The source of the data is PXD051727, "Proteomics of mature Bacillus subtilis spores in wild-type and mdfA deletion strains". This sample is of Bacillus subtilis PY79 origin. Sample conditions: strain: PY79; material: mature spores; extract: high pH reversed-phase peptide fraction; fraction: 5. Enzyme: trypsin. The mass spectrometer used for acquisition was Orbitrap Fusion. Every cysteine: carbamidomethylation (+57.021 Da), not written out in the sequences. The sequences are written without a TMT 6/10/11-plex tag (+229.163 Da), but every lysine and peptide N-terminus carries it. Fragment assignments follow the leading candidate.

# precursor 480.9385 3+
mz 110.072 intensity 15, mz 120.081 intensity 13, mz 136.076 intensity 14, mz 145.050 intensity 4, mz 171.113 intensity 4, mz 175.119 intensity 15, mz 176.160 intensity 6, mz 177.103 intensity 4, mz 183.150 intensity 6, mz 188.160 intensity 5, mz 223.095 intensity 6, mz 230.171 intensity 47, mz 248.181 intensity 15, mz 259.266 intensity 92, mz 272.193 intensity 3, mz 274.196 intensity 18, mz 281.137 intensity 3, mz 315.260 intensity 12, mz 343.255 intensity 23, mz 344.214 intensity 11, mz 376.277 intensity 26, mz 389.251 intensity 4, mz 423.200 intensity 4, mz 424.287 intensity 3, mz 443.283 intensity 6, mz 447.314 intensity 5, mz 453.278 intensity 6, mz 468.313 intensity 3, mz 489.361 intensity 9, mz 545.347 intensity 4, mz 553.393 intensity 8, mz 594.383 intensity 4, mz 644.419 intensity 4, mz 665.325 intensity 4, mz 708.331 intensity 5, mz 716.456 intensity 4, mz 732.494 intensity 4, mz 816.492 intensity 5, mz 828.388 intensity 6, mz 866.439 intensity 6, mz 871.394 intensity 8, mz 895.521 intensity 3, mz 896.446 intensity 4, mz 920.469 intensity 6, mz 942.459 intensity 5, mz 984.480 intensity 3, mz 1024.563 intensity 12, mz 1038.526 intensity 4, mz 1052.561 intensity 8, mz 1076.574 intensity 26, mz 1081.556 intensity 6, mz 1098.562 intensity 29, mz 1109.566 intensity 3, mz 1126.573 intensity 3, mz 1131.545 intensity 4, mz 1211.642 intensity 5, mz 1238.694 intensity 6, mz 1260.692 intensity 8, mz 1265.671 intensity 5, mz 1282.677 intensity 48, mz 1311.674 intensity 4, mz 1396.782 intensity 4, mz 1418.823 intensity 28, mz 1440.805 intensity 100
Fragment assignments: 175.12 y1 +R, 389.25 y3 +LT, 1098.56 y9, 343.26 b1 +L, 553.39 b3 +PL, 716.46 b4 +Y, 1052.56 b7 +GQE(na), 708.33 y6-NH3, 871.39 y7-NH3, 984.48 y8-NH3, 315.26 a1, 1024.56 a7, 1440.81 parent, 136.08 immonium Y, 230.17 tag ion
Candidates, best first:
  LPLYGQELTR, carrying a sodium ion in place of a proton (+21.982 Da) at an undetermined site (prob. 90%)
Protein: Aminomethyltransferase (gcvT, P54378) | Protein positions: 237-246 | Taxon: Bacillus subtilis | Precursor neutral mass: 1439.794 Da